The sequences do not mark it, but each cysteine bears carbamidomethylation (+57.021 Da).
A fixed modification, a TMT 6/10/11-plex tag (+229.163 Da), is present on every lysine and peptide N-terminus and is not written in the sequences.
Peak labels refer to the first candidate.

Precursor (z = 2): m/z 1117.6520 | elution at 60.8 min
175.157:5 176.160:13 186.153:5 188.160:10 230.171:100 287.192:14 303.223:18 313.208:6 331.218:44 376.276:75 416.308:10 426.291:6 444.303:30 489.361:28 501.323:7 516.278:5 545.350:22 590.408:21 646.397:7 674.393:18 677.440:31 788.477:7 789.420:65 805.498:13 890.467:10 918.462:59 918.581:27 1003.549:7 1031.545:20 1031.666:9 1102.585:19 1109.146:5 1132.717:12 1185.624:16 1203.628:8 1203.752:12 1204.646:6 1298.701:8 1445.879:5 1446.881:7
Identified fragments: {"376.276": "y1", "489.361": "y2", "590.408": "y3", "677.440": "y4", "805.498": "y5", "918.581": "y6", "1031.666": "y7", "1132.717": "y8", "1203.752": "y9", "1445.879": "y11", "331.218": "b1", "444.303": "b2", "545.350": "b3", "674.393": "b4", "789.420": "b5", "918.462": "b6", "1031.545": "b7", "1102.585": "b8", "1203.628": "b9", "788.477": "y5-NH3", "426.291": "b2-H2O", "1185.624": "b9-H2O", "1298.701": "b10-H2O", "303.223": "a1", "416.308": "a2", "646.397": "a4", "890.467": "a6", "1003.549": "a7", "1109.146": "prec-NH3^2", "230.171": "tag ion", "1446.881": "y11 M+1"}
Match: TLTEDEIATILQSTLK [0.99]
PTMs: only the fixed ones | Chemical formula: C93[13C]8H174N20[15N]2O33 | Calculated mass: 2233.2823 Da | Explained intensity: 91% | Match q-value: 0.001 | Protein: Serine/threonine-protein kinase 4 (Stk4, Q9JI11) | Position in protein: 120-135 | Species: Mus musculus | Residues the ladder does not order: none

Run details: The sample was sourced from Mus musculus. Experimental condition: strain: C57BL/6 background; material: tibialis anterior muscle; health: mixed: healthy and Duchenne muscular dystrophy models; multiplexed genotypes: wild type, mdx, mdx52 (3 mice each); fraction: IEF fraction 26. The proteins had been digested by trypsin. Instrument: Q Exactive (fragmentation by HCD).